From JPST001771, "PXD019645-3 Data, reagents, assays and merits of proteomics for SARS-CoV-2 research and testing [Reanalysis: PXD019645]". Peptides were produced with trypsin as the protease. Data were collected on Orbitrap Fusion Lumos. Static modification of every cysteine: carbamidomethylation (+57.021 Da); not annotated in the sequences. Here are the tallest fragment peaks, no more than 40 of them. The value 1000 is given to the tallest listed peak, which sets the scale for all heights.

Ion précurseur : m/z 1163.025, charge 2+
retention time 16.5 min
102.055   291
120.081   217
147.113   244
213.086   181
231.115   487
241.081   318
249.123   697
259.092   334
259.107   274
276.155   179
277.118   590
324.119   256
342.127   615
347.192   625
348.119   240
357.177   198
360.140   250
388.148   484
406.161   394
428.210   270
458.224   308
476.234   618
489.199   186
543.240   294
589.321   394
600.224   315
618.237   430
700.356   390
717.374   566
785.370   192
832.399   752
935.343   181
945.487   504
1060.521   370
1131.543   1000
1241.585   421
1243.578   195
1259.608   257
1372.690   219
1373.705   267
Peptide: EFEETMDALQADIDQLEAEK
Est. probability: 0.99
Modified residues: none | Molecular formula: C98H153N23O40S | Cleavages seen: 14 of 19 | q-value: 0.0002
Fragment annotation: 1131.543 -> y10+; 832.399 -> y7+; 249.123 -> a2+; 347.192 -> y3+; 476.234 -> y4+; 342.127 -> internal EET-H2O; 277.118 -> b2+; 717.374 -> y6+; 945.487 -> y8+; 388.148 -> b3-H2O+; 618.237 -> b5-H2O+; 1241.585 -> y11-H2O+; 589.321 -> y5+; 406.161 -> b3+; 700.356 -> y6-NH3+; 1060.521 -> y9+; 259.092 -> internal EE; 241.081 -> internal EE-H2O; 458.224 -> y4-H2O+; 102.055 -> a1+; 259.107 -> b2-H2O+; 428.210 -> internal DALQ; 1259.608 -> y11+; 360.140 -> internal EET; 147.113 -> y1+; 348.119 -> internal TMD; 1372.690 -> y12+; 120.081 -> imm. F; 357.177 -> internal IDQ; 935.343 -> b8-H2O+; 276.155 -> y2+